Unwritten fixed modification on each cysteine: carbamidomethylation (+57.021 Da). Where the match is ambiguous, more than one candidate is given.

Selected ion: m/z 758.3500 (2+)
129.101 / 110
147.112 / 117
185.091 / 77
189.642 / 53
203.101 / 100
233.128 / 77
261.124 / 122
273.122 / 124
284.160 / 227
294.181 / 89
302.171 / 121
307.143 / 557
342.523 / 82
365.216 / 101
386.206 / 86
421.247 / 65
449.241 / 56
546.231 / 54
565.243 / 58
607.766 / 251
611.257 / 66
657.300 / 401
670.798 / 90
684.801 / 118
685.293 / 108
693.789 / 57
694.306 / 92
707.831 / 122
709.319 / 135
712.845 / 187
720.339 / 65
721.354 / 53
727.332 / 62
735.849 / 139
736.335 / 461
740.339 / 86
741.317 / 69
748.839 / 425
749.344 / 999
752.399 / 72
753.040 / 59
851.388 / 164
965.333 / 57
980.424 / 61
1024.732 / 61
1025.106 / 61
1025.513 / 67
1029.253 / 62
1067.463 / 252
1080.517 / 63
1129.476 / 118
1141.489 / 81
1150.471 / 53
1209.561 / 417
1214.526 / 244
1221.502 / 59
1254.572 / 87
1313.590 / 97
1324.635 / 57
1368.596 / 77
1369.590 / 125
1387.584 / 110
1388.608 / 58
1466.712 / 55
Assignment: TTVFSEMRQECK (prob. 99%)
PTMs: only the fixed ones
Molecular formula: C62H102N18O22S2
Share of listed intensity explained: 55%
Neutral mass: 1514.685 Da
Order not shown by the fragments: R8-Q9
Peak labels: 749.344 (parent-H2O++) | 307.143 (y2) | 1209.561 (b10) | 657.300 (y10++) | 1067.463 (y8) | 607.766 (y9++) | 1214.526 (y9) | 284.160 (b3-H2O) | 851.388 (y6) | 1369.590 (b11) | 707.831 (y11++) | 302.171 (b3) | 147.112 (y1) | 129.101 (y1-H2O) | 685.293 (b11++) | 203.101 (b2) | 1313.590 (y10) | 185.091 (b2-H2O) | 421.247 (a4) | 720.339 (y5) | 1080.517 (b9) | 980.424 (y7) | 449.241 (b4) | 546.231 (y4-H2O)

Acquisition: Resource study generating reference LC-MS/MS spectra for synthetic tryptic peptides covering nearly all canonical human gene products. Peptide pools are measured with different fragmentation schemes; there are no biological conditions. Recorded for this sample: run type: standard. Tandem mass spectra were obtained by HCD. Origin: chemical peptide synthesis.